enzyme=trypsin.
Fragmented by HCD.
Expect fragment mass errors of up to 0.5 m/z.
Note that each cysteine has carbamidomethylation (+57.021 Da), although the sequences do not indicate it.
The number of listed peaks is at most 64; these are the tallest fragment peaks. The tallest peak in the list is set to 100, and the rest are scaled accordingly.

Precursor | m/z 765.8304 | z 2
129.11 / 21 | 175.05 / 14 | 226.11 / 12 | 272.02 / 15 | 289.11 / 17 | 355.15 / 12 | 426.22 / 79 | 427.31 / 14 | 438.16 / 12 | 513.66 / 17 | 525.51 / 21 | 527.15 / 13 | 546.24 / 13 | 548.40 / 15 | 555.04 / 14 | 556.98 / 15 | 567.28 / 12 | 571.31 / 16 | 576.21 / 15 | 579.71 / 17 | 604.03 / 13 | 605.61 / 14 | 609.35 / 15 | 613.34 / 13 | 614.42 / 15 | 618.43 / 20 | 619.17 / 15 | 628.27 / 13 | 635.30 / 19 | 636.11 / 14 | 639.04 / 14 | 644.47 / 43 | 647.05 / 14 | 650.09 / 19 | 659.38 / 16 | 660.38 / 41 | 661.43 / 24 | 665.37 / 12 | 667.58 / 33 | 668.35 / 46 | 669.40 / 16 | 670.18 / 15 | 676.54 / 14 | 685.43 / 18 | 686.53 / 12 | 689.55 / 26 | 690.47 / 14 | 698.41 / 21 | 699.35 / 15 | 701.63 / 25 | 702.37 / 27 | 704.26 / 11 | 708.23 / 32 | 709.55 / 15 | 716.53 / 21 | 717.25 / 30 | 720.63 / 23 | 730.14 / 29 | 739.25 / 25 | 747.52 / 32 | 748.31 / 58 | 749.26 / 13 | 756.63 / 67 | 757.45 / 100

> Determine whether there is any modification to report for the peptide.
No, nothing to report.

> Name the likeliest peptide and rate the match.
1. KDEGGGGSSSQDHGGR (confidence 99%)

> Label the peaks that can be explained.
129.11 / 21 ? | 175.05 / 14 y1 | 226.11 / 12 b2-H2O | 272.02 / 15 ? | 289.11 / 17 y3 | 355.15 / 12 b3-H2O | 426.22 / 79 y4 | 427.31 / 14 y4 13C | 438.16 / 12 ? | 513.66 / 17 ? | 525.51 / 21 ? | 527.15 / 13 b6-NH3 | 546.24 / 13 ? | 548.40 / 15 ? | 555.04 / 14 ? | 556.98 / 15 ? | 567.28 / 12 ? | 571.31 / 16 ? | 576.21 / 15 ? | 579.71 / 17 ? | 604.03 / 13 ? | 605.61 / 14 ? | 609.35 / 15 ? | 613.34 / 13 ? | 614.42 / 15 ? | 618.43 / 20 ? | 619.17 / 15 ? | 628.27 / 13 ? | 635.30 / 19 ? | 636.11 / 14 ? | 639.04 / 14 ? | 644.47 / 43 y14++ | 647.05 / 14 ? | 650.09 / 19 ? | 659.38 / 16 ? | 660.38 / 41 ? | 661.43 / 24 ? | 665.37 / 12 ? | 667.58 / 33 ? | 668.35 / 46 ? | 669.40 / 16 ? | 670.18 / 15 ? | 676.54 / 14 ? | 685.43 / 18 ? | 686.53 / 12 ? | 689.55 / 26 ? | 690.47 / 14 ? | 698.41 / 21 ? | 699.35 / 15 ? | 701.63 / 25 ? | 702.37 / 27 ? | 704.26 / 11 ? | 708.23 / 32 ? | 709.55 / 15 ? | 716.53 / 21 ? | 717.25 / 30 ? | 720.63 / 23 ? | 730.14 / 29 ? | 739.25 / 25 ? | 747.52 / 32 ? | 748.31 / 58 ? | 749.26 / 13 ? | 756.63 / 67 precursor-H2O++ | 757.45 / 100 ?